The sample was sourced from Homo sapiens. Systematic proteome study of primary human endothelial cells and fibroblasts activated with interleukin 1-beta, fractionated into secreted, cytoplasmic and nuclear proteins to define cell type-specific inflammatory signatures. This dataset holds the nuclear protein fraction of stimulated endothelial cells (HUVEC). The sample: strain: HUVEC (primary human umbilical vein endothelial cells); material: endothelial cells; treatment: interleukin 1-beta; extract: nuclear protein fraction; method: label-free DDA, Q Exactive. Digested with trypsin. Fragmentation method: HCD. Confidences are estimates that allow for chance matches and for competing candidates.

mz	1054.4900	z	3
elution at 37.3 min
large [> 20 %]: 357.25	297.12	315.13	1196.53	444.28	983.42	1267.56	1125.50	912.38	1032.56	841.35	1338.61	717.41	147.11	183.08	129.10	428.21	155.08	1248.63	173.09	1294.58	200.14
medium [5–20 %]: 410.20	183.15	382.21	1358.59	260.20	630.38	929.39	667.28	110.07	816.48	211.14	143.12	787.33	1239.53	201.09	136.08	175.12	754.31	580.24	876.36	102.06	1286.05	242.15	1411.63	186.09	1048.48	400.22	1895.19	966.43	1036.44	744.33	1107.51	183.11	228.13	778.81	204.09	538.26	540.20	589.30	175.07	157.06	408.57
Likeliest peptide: EANLQQNEEKNHSDSSTSESEVSSVSPLK picked at isotope +1
ID confidence: high, 85%
Modifications: none
Formula: C127H206N38O56
Theoretical neutral mass: 3159.4440 Da
Matched intensity: 57%
Protein match: Serine/threonine-protein phosphatase 4 regulatory subunit 2 (PPP4R2, Q9NY27)
Taxon: Homo sapiens
Neutral mass: 3160.448 Da (M+1 peak)
Peak assignments: 357.25 is y3 | 297.12 is b3-H2O | 315.13 is b3 | 444.28 is y4 | 1032.56 is y10 | 717.41 is y7 | 147.11 is y1 | 183.08 is b2-H2O | 129.10 is y1-H2O | 428.21 is b4 | 1248.63 is y12 | 173.09 is a2 | 1294.58 is y24-NH3^2+ | 200.14 is NL-CO internal | 410.20 is b4-H2O | 183.15 is PL-CO internal | 1358.59 is y25-NH3^2+ | 260.20 is y2 | 630.38 is y6 | 110.07 is Imm-H | 816.48 is y8 | 211.14 is PL internal | 201.09 is b2 | 102.06 is a1 | 242.15 is LQ internal | 186.09 is AN internal | 1048.48 is prec-NH3^3+ | 400.22 is a4 | 228.13 is NL internal | 538.26 is b5-H2O | 175.07 is SS internal | 157.06 is SS-H2O internal